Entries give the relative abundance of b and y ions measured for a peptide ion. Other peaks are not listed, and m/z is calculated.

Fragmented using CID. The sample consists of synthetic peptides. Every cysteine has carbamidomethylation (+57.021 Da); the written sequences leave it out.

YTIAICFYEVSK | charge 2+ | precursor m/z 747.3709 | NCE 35
234.145=60 "y2"
265.118=79 "b2"
333.213=72 "y3"
378.202=50 "b3"
449.239=220 "b4"
462.256=163 "y4"
523.255=71 "y8(2+)"
558.773=39 "y9(2+)"
562.324=231 "b5"
615.315=389 "y10(2+)"
625.319=146 "y5"
665.839=87 "y11(2+)"
722.354=111 "b6"
772.388=166 "y6"
869.423=46 "b7"
932.418=1000 "y7"
1032.486=48 "b8"
1045.502=527 "y8"
1116.539=472 "y9"
1161.529=44 "b9"
1229.623=212 "y10"
1260.597=57 "b10"
1330.671=31 "y11"
1347.629=59 "b11"

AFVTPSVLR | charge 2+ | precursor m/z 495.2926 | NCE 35
175.119=10 "y1"
219.113=521 "b2"
286.182=49 "y5(2+)"
288.203=28 "y2"
318.181=374 "b3"
336.706=27 "y6(2+)"
386.240=141 "y7(2+)"
387.271=9 "y3"
419.229=584 "b4"
459.774=40 "y8(2+)"
474.303=23 "y4"
516.282=12 "b5"
571.356=876 "y5"
603.314=6 "b6"
672.404=944 "y6"
702.382=22 "b7"
771.472=1000 "y7"
815.466=19 "b8"
918.541=1 "y8"

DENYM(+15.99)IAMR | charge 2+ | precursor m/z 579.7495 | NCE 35
175.119=160 "y1"
245.077=345 "b2"
306.159=640 "y2"
319.162=15 "y5(2+)"
359.120=230 "b3"
377.197=1000 "y3"
400.693=31 "y6(2+)"
457.715=871 "y7(2+)"
490.281=518 "y4"
522.183=470 "b4"
522.236=470 "y8(2+)"
637.316=771 "y5"
669.218=315 "b5"
782.303=434 "b6"
800.379=663 "y6"
853.340=390 "b7"
914.422=993 "y7"
984.380=261 "b8"